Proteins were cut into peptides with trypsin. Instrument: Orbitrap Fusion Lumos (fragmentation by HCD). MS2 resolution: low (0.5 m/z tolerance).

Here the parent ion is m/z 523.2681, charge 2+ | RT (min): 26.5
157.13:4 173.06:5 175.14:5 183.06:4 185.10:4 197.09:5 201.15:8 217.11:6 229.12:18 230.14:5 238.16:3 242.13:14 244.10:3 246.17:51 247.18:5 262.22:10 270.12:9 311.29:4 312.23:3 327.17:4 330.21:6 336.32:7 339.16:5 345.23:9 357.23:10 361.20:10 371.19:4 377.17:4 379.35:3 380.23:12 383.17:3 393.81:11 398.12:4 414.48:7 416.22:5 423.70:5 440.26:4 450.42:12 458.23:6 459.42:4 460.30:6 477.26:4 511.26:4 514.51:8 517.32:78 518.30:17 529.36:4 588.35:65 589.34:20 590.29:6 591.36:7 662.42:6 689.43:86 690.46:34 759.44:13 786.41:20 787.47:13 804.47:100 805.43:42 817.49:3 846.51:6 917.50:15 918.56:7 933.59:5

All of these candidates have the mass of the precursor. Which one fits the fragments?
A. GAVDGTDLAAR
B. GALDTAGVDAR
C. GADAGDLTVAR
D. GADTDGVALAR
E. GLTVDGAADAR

Answer: B

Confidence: 99%
Fragment assignments: 157.13 y1-H2O, 175.14 y1, 229.12 y2-NH3, 242.13 b3, 246.17 y2, 339.16 b4-H2O, 345.23 y7²⁺, 357.23 b4, 361.20 y3, 393.81 y8-H2O²⁺, 440.26 b5-H2O, 450.42 y9-H2O²⁺, 458.23 b5, 460.30 y4, 511.26 b6-H2O, 517.32 y5, 518.30 y5 13C, 529.36 b6, 588.35 y6, 589.34 y6 13C, 689.43 y7, 690.46 y7 13C, 786.41 y8-H2O, 787.47 y8-H2O 13C, 804.47 y8, 805.43 y8 13C, 917.50 y9, 918.56 y9 13C